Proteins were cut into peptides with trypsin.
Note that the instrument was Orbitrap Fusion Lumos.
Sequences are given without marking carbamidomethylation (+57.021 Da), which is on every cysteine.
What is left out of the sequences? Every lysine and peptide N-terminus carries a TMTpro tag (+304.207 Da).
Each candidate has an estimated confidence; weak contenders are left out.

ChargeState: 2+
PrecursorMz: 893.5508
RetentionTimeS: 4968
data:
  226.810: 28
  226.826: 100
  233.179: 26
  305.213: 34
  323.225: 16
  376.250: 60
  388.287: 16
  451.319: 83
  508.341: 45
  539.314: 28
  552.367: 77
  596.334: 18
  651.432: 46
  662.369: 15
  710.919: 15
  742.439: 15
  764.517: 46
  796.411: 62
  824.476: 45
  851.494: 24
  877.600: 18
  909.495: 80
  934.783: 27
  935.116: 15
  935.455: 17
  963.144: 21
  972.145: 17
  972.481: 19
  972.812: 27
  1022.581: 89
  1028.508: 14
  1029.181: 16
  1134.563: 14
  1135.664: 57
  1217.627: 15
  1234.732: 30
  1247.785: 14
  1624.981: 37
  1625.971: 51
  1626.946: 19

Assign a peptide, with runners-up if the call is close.
AYGAELILVTK
Posterior probability: 99%

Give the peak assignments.
whole tag = 305.21 | b1 = 376.25 | y1 = 451.32 | b2 = 539.31 | y2 = 552.37 | b3 = 596.33 | y3 = 651.43 | y4 = 764.52 | b5 = 796.41 | y5 = 877.60 | b6 = 909.50 | b7 = 1022.58 | b8 = 1135.66 | b9 = 1234.73 | y9 = 1247.79